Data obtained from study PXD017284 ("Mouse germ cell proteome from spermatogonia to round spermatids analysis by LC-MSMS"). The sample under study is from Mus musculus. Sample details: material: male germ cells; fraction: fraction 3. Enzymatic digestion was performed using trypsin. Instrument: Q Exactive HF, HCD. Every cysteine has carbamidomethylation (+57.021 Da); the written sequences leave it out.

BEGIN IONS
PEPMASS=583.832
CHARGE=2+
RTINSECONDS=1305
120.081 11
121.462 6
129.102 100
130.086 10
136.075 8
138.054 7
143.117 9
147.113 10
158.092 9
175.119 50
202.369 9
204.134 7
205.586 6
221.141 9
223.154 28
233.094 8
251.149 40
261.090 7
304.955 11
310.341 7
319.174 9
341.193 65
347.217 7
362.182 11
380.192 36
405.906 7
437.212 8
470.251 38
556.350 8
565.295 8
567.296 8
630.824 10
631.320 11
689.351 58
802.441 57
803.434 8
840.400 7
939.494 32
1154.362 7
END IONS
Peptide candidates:
#1 KVHLTENGLR: 0.90
Modifications: none
Chemical formula: C50H87N17O15
Intensity explained: 34%
Bond coverage: 4 of 9
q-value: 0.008
Source protein: Leucine--tRNA ligase, cytoplasmic (Lars1, Q8BMJ2)
Observed mass: 1165.649 Da
Order taken from the database: K1-V2, T5-L9
Identified fragments:
* 158.09 = y1-NH3
* 175.12 = y1
* 347.22 = b3-H2O
* 470.25 = y8++
* 689.35 = y6
* 802.44 = y7
* 939.49 = y8